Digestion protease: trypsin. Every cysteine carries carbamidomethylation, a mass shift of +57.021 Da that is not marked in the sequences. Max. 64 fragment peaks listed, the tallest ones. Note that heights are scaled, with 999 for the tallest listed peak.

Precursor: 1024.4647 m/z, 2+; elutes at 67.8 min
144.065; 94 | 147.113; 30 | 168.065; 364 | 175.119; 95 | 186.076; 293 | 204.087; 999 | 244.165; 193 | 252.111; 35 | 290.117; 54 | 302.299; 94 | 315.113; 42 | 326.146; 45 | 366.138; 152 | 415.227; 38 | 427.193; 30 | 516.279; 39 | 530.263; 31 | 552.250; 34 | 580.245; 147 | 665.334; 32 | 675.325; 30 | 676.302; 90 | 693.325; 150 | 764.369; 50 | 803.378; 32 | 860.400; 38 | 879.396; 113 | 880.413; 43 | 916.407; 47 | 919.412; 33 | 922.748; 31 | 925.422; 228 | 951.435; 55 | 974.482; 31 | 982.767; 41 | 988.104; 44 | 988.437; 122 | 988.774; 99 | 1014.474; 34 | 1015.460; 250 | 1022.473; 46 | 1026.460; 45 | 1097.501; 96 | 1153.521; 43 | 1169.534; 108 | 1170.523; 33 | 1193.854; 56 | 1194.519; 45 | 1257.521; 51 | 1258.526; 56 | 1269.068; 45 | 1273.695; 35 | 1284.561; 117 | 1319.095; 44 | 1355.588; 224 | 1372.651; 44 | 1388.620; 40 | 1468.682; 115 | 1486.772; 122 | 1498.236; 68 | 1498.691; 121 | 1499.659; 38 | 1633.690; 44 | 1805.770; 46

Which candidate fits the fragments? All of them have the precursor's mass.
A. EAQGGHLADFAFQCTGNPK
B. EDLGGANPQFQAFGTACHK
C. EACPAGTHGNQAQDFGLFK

Candidate A: EAQGGHLADFAFQCTGNPK. Matched b and y ions per candidate: 21 for A, 1 for B and 2 for C.

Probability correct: 99%
Assignments: 147.113 is y1, 244.165 is y2, 415.227 is y4, 516.279 is y5, 676.302 is y6, 951.435 is y8, 1022.473 is y9, 1169.534 is y10, 1284.561 is y11, 1355.588 is y12, 1468.682 is y13, 803.378 is y14²⁺, 860.400 is y16²⁺, 580.245 is b6, 693.325 is b7, 764.369 is b8, 879.396 is b9, 1026.460 is b10, 1097.501 is b11, 1372.651 is b13, 1633.690 is b15, 675.325 is b7-H2O, 552.250 is a6, 665.334 is a7, 1015.460 is precursor-H2O²⁺, 252.111 is internal GGH